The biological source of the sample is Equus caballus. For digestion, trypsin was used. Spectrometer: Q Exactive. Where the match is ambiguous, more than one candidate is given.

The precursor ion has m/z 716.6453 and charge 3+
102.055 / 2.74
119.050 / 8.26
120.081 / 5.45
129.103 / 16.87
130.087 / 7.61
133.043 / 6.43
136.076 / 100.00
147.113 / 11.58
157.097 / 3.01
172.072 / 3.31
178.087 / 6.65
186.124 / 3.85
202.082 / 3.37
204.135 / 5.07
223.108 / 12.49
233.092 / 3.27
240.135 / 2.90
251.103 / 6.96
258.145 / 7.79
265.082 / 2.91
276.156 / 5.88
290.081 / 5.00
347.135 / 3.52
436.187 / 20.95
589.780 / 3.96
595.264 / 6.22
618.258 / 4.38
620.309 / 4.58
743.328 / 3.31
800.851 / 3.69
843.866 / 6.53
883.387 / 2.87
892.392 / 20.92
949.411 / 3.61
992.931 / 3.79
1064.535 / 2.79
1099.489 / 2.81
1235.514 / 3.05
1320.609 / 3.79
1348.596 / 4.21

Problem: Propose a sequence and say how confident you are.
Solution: YSNPSNC[+57.0215]FGRESEAIC[+57.0215]EK
ID confidence: firm, 99%

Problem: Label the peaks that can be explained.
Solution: immonium E (102.055); immonium F (120.081); y1-H2O (129.103); y1-NH3 (130.087); immonium C(cam) (133.043); immonium Y (136.076); y1 (147.113); internal SN (202.082); a2 (223.108); b2-H2O (233.092); b2 (251.103); y2-H2O (258.145); y2 (276.156); internal C[+57.0215]E (290.081); b3-H2O (347.135); y3 (436.187); y10²⁺ (589.780); y15³⁺ (595.264); y5 (620.309); y12²⁺ (743.328); y14²⁺ (843.866); y15-H2O²⁺ (883.387); y15²⁺ (892.392); y16²⁺ (949.411); y17²⁺ (992.931)